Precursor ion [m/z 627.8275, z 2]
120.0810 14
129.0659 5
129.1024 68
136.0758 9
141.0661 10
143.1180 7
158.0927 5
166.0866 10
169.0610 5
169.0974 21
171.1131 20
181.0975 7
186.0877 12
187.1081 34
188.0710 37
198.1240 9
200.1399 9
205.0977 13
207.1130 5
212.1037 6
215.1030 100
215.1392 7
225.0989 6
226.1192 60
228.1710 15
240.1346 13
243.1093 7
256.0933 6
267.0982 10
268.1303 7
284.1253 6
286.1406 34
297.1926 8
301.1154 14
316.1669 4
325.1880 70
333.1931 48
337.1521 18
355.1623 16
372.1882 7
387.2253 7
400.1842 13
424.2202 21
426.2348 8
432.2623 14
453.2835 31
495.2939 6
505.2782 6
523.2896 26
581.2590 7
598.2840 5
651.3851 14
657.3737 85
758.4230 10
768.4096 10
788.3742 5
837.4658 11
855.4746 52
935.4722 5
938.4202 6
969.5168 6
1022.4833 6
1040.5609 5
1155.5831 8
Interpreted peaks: 205.0977 is y1; 333.1931 is y2; 432.2623 is y3; 657.3737 is y5; 758.4230 is y6; 855.4746 is y7; 969.5168 is y8; 1040.5609 is y9; 1155.5831 is y10; 215.1030 is b2; 286.1406 is b3; 400.1842 is b4; 598.2840 is b6; 316.1669 is y2-NH3; 837.4658 is y7-H2O; 268.1303 is b3-H2O; 581.2590 is b6-NH3; 187.1081 is a2; 372.1882 is a4; 158.0927 is int(AN-CO); 186.0877 is int(AN); 198.1240 is int(PQ-CO); 212.1037 is int(NP); 226.1192 is int(PQ); 228.1710 is int(VK); 301.1154 is int(DAN); 325.1880 is int(PQV); 424.2202 is int(PTPQ); 426.2348 is int(TPQV); 453.2835 is int(PQVK); 523.2896 is int(PTPQV); 651.3851 is int(PTPQVK)
Call: VDANPTPQVKW (confidence 0.99)
Mods: none | Molecular formula: C57H87N15O17 | Monoisotopic mass: 1253.6404 Da | Mass error: +0.0 ppm | Bond coverage: 9 of 10 | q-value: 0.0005 | Organism: Caenorhabditis elegans | Measured neutral mass: 1253.640 Da | Residues the ladder does not order: P7-Q8

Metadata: Origin (species): Caenorhabditis elegans. The sample: strain: syp-4::ha(ie29); gfp::cosa-1(meIs8); genotype: HA-tagged SYP-4, GFP-tagged COSA-1; material: meiotic nuclei from germline; time: young adult (48 hours after L1); medium: peptone-enriched nematode growth medium with E. coli OP50; treatment: bait: anti-HA antibody (SYP-4::HA); extract: anti-HA immunoprecipitation, in-gel digestion. The digesting enzyme was chymotrypsin.